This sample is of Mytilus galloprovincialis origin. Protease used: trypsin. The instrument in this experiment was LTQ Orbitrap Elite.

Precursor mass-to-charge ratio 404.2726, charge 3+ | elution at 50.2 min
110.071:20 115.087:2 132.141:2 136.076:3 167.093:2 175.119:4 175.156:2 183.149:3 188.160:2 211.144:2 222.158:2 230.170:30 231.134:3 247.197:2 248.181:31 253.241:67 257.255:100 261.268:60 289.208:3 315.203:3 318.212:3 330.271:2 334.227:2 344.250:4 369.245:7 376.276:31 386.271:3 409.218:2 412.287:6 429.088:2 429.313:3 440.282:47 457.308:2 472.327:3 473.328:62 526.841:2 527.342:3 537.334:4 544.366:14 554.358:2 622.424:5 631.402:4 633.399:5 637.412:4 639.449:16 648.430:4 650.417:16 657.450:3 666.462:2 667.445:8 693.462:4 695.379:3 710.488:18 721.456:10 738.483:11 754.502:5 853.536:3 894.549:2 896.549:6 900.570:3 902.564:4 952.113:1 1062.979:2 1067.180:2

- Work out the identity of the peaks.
  376.276 y1, 473.328 y2, 544.366 y3, 657.450 y4, 754.502 y5, 386.271 b1, 457.308 b2, 554.358 b3, 667.445 b4, 334.227 b4^2, 738.483 b5, 527.342 y3-NH3, 369.245 y5-NH3^2, 440.282 b2-NH3, 537.334 b3-NH3, 650.417 b4-NH3, 721.456 b5-NH3, 429.313 a2, 639.449 a4, 710.488 a5, 230.170 intact tag

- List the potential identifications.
  * [TMT6plex]-RAPLAPK[TMT6plex] (99%)

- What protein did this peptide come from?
  Alpha-aminoadipic semialdehyde synthase (MGAL_10B066586, A0A8B6BGG4), residues 47 to 53.